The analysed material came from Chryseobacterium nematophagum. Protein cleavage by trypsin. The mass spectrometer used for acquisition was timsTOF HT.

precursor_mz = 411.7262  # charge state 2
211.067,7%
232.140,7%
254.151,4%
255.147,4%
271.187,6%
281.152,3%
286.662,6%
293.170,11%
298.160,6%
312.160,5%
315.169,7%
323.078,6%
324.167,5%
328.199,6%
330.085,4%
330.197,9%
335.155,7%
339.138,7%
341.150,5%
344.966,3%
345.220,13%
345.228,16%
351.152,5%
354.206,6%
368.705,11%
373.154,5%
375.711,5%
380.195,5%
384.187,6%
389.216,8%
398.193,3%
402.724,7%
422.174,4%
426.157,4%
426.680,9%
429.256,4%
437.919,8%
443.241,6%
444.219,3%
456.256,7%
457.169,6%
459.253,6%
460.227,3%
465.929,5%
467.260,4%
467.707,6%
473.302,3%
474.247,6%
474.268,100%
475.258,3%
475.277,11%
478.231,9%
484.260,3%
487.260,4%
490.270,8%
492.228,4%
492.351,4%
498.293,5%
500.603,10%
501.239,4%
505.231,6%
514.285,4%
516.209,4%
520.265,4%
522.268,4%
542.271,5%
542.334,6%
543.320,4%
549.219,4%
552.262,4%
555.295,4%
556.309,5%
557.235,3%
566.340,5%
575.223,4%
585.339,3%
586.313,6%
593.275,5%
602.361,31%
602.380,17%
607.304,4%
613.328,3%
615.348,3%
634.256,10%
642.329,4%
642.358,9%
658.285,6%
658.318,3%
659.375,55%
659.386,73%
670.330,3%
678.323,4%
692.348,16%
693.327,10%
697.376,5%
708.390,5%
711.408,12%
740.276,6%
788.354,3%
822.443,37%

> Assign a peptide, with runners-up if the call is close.
  YGKEIGR (99%)

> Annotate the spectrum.
- y4, 474.268
- y6, 659.386
- y5, 602.361
- y3, 345.228
- y5-17(2+), 293.170
- y6-17, 642.358
- b4, 478.231
- y6(2+), 330.197
- y2, 232.140
- p-18(2+), 402.724
- internal GKE, 315.169
- y4-18, 456.256
- y3-17, 328.199
- y5-17, 585.339
- b4-18, 460.227

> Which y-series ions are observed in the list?
y2, y3, y4, y5 and y6.